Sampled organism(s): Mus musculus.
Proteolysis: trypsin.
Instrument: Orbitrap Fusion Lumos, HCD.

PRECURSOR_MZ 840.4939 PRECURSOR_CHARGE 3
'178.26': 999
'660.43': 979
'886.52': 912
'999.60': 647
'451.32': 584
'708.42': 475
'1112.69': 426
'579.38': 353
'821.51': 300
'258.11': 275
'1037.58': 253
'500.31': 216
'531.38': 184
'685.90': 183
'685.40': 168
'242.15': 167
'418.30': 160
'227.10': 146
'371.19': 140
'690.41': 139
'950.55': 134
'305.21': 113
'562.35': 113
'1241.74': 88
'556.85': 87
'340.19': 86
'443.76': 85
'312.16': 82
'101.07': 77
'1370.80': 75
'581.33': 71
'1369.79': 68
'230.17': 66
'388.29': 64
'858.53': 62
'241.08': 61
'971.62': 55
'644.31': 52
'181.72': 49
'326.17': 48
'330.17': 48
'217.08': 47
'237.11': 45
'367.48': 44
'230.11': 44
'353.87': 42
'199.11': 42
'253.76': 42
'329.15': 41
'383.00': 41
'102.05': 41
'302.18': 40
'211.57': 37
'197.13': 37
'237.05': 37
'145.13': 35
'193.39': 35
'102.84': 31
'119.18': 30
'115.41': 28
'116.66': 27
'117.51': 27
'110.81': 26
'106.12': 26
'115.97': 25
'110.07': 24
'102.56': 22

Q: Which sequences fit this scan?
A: {"[TMTpro]-LLEPELLQEISEIEQK[TMTpro]": "90%"}

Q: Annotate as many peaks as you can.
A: 451.32 [y1+]; 579.38 [y2+]; 708.42 [y3+]; 821.51 [y4+]; 950.55 [y5+]; 1037.58 [y6+]; 418.30 [b1+]; 531.38 [b2+]; 660.43 [b3+]; 886.52 [b5+]; 999.60 [b6+]; 1112.69 [b7+]; 1369.79 [b9+]; 562.35 [y2-NH3+]; 690.41 [y3-H2O+]; 858.53 [a5+]; 199.11 [int. EP-CO]; 217.08 [int. SE]; 227.10 [int. EP]; 230.11 [int. QE-CO]; 242.15 [int. LQ]; 258.11 [int. QE]; 312.16 [int. EIS-H2O]; 330.17 [int. EIS]; 340.19 [int. LEP]; 371.19 [int. LQE]; 581.33 [int. PELLQ]; 101.07 [immonium Q]; 102.05 [immonium E]; 305.21 [tag ion]; 1370.80 [b9+ isotope]

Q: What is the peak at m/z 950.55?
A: What appears at m/z 950.55 is y5+, namely the last 5 residues (EIEQK), charge 1+.

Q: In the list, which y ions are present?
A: y1, y2, y3, y4, y5 and y6.

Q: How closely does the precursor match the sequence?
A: Against the calculated m/z of 840.4870, the error is +8.2 ppm.

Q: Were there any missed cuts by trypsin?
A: It has none.